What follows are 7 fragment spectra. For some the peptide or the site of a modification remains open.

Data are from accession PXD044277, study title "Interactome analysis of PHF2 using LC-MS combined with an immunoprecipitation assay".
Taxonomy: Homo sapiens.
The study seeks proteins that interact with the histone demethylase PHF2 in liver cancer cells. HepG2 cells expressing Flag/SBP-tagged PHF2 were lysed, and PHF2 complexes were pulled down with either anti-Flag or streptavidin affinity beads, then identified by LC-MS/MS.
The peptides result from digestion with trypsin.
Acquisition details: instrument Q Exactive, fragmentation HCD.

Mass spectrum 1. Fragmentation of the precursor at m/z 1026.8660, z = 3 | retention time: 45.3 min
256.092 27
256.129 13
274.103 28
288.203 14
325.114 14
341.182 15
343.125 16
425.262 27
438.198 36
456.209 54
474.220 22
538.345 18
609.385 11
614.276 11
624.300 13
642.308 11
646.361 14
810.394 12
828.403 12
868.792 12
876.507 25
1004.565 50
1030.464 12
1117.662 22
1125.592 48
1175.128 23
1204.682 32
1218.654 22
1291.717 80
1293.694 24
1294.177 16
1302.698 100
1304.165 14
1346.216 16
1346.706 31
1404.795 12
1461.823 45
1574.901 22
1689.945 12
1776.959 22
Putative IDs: unknown

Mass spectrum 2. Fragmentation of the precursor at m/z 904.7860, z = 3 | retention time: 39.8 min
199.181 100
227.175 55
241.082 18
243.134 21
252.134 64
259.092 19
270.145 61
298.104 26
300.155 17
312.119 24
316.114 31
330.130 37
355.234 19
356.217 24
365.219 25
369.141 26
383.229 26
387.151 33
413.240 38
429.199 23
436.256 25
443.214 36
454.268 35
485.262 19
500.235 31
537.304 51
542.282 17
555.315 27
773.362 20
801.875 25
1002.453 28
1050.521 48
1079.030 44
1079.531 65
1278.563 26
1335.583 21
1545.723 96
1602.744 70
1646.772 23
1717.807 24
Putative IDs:
#1 IIE[+57.0215]EAPATIATPAVFEHMEQC[+57.0215]AVK (very weak, 25%)
#2 IIEE[+57.0215]APATIATPAVFEHMEQC[+57.0215]AVK (very weak, 15%)
Explained peaks (top candidate): 1002.453 [y8] | 1278.563 [y10] | 1545.723 [y13] | 773.362 [y13++] | 1646.772 [y14] | 1717.807 [y15] | 1050.521 [y19++] | 227.175 [b2] | 413.240 [b3] | 542.282 [b4] | 199.181 [a2] | 252.134 [int(PAT-H2O)] | 270.145 [int(PAT)] | 369.141 [int(E[+57.0215]EA-H2O)] | 383.229 [int(PATI)] | 387.151 [int(E[+57.0215]EA)] | 429.199 [int(IE[+57.0215]E)] | 454.268 [int(PATIA)] | 500.235 [int(IE[+57.0215]EA)] | 555.315 [int(PATIAT)]

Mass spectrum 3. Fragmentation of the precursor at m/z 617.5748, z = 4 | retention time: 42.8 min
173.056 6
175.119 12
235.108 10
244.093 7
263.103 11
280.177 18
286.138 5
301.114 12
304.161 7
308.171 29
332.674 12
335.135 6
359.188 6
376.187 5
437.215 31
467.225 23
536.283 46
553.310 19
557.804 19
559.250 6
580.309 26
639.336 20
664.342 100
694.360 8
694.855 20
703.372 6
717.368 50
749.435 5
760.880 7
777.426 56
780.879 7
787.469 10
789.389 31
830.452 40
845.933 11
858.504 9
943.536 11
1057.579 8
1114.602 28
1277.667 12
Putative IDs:
#1 H[+57.0215]IEVQILGDQYGNILHLYER (weak, 40%)
#2 [+57.0215]-HIEVQILGDQYGNILHLYER (very weak, 35%)
Explained peaks (top candidate): 175.119 [y1] | 304.161 [y2] | 467.225 [y3] | 580.309 [y4] | 717.368 [y5] | 359.188 [y5++] | 830.452 [y6] | 943.536 [y7] | 1057.579 [y8] | 1114.602 [y9] | 557.804 [y9++] | 1277.667 [y10] | 639.336 [y10++] | 703.372 [y11++] | 760.880 [y12++] | 789.389 [y13++] | 845.933 [y14++] | 308.171 [b2] | 437.215 [b3] | 536.283 [b4] | 664.342 [b5] | 332.674 [b5++] | 777.426 [b6] | 694.360 [y11-H2O++] | 694.855 [y11-NH3++] | 780.879 [y13-NH3++] | 280.177 [a2] | 749.435 [a6] | 173.056 [int(GD)] | 244.093 [int(DQ)] | 286.138 [int(LGD)] | 301.114 [int(GDQ)] | 335.135 [int(YGN)]

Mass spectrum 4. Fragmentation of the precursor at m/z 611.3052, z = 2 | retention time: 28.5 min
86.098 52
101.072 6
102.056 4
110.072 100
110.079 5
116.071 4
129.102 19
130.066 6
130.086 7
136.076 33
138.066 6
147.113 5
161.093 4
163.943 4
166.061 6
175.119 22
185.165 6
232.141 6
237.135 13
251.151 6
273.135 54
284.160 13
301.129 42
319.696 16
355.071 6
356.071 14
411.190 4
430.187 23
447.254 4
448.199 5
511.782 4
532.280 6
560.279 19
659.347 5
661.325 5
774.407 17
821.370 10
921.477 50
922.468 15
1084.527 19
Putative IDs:
#1 HYFIE[+57.0215]VNSR (very weak, 35%)
Explained peaks: 175.119 [y1] | 661.325 [y5] | 774.407 [y6] | 921.477 [y7] | 1084.527 [y8] | 301.129 [b2] | 448.199 [b3] | 430.187 [b3-H2O] | 273.135 [a2] | 86.098 [imm(L/I)] | 110.072 [imm(H)] | 136.076 [imm(Y)]

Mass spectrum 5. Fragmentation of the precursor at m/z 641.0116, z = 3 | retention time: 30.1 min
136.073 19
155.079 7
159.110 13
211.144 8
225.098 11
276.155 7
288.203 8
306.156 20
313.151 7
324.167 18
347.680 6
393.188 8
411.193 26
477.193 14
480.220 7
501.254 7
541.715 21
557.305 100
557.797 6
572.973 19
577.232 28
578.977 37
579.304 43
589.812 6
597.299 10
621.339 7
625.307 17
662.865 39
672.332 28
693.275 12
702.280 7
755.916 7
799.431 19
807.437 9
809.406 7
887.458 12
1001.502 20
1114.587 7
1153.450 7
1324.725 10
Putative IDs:
#1 SVHSSVPLLNSKDPID[+57.0215]R (moderate, 70%)
Explained peaks: 557.305 [y4] | 672.332 [y5] | 887.458 [y7] | 1001.502 [y8] | 501.254 [y8++] | 1114.587 [y9] | 557.797 [y9++] | 1324.725 [y11] | 662.865 [y11++] | 755.916 [y13++] | 799.431 [y14++] | 578.977 [y15+++] | 324.167 [b3] | 597.299 [b6] | 347.680 [b7++] | 807.437 [b8] | 306.156 [b3-H2O] | 393.188 [b4-H2O] | 480.220 [b5-H2O] | 211.144 [int(PL)] | 225.098 [int(HS)]

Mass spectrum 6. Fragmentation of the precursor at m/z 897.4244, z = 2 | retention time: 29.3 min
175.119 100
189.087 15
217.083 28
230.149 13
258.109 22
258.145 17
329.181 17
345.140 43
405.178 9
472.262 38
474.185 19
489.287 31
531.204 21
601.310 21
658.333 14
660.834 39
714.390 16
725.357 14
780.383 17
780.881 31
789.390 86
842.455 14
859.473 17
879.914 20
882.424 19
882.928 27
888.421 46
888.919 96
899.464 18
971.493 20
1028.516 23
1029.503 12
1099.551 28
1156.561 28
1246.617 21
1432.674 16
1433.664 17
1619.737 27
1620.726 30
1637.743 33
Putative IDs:
#1 SEQE[+57.0215]FQEQLESARR (very weak, 30%)
#2 SEQEFQE[+57.0215]QLESARR (very weak, 5%)
Explained peaks (top candidate): 175.119 [y1] | 489.287 [y4] | 859.473 [y7] | 725.357 [y11++] | 789.390 [y12++] | 217.083 [b2] | 345.140 [b3] | 531.204 [b4] | 1619.737 [b13] | 472.262 [y4-NH3] | 601.310 [y5-NH3] | 714.390 [y6-NH3] | 842.455 [y7-NH3] | 971.493 [y8-NH3] | 1099.551 [y9-NH3] | 1246.617 [y10-NH3] | 1432.674 [y11-NH3] | 780.383 [y12-H2O++] | 780.881 [y12-NH3++] | 189.087 [a2] | 888.421 [prec-H2O++] | 888.919 [prec-NH3++] | 258.109 [int(EQ)] | 405.178 [int(FQE)] | 1620.726 [b13 M+1]

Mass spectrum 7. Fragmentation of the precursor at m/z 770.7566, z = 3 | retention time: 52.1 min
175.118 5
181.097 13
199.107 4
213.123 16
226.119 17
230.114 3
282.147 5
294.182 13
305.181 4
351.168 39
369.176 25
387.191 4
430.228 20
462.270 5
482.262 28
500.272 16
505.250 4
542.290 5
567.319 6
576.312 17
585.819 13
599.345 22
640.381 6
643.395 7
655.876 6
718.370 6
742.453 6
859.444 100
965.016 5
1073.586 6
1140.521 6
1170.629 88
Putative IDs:
#1 [+27.9949]-IASSIVAQTAGIPTLPWSGSGLR (weak, 40%)
Explained peaks: 175.118 [y1] | 576.312 [y6] | 859.444 [y8] | 430.228 [y8++] | 1073.586 [y10] | 1170.629 [y11] | 585.819 [y11++] | 213.123 [b2] | 387.191 [b4] | 500.272 [b5] | 599.345 [b6] | 282.147 [b3-H2O] | 369.176 [b4-H2O] | 482.262 [b5-H2O] | 181.097 [int(PT-H2O)] | 199.107 [int(PT)] | 230.114 [int(QT)]